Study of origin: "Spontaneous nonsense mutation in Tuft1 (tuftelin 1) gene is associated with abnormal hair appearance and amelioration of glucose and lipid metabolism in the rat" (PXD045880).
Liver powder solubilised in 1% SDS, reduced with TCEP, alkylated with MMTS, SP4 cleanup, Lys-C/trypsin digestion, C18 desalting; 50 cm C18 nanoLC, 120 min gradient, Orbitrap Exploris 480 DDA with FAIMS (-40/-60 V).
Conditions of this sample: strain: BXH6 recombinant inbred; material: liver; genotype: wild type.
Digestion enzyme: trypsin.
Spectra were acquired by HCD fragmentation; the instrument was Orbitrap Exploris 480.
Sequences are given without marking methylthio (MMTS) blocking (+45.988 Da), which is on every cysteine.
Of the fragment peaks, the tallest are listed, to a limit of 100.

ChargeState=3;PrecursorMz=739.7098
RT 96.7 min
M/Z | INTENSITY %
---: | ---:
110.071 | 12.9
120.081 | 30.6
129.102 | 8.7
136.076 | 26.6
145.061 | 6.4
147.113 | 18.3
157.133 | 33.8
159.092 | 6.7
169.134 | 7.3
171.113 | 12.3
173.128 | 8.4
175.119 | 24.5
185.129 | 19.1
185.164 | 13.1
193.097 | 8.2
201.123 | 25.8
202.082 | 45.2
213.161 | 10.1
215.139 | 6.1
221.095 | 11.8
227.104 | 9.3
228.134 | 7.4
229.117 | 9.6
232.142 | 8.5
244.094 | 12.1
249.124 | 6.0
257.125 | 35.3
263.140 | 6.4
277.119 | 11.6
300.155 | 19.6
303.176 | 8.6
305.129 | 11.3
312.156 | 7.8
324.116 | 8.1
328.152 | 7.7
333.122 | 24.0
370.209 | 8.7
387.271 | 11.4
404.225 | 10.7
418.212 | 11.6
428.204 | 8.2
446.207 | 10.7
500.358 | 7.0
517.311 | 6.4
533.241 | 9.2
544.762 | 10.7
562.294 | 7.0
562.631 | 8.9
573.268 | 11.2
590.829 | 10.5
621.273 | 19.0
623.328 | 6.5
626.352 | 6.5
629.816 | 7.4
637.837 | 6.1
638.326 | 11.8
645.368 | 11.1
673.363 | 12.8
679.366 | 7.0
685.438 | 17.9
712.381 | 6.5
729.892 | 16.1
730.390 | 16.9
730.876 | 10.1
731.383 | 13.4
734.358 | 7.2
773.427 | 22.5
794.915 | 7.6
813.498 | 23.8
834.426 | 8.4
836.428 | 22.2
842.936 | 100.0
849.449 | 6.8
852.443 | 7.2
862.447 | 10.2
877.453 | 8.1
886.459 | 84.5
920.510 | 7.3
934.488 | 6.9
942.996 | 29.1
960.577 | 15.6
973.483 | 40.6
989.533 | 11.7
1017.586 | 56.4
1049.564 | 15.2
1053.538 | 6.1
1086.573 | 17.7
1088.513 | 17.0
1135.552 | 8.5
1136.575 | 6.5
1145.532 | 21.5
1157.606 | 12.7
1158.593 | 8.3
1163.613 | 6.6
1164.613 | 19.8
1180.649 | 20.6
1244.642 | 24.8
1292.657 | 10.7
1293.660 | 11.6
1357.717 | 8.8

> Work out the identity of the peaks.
[(110.071, "Imm-H"), (136.076, "Imm-Y"), (145.061, "b(2)+"), (175.119, "y(1)+"), (202.082, "b(3)+"), (232.142, "y(2)+"), (305.129, "a(4)+"), (328.152, "int PET"), (333.122, "b(4)+"), (418.212, "a(5)+"), (446.207, "b(5)+"), (533.241, "b(6)+"), (673.363, "y(6)+"), (679.366, "y(12)++"), (729.892, "y(13)++"), (730.390, "y(13)++ isotope"), (834.426, "y(15)-NH3++"), (836.428, "y(7)+"), (842.936, "y(15)++"), (877.453, "y(16)-H2O++"), (886.459, "y(16)++"), (934.488, "y(17)-NH3++"), (942.996, "y(17)++"), (1086.573, "y(9)+"), (1157.606, "y(10)+"), (1357.717, "y(12)+")]

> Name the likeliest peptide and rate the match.
  SGGMLSPETLSAIHYALQEGR 0.98

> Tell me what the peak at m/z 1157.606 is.
The ion observed at m/z 1157.606 is y(10)+. It represents the last 10 residues (AIHYALQEGR), charge 1+.

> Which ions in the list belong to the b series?
b2, b3, b4, b5 and b6.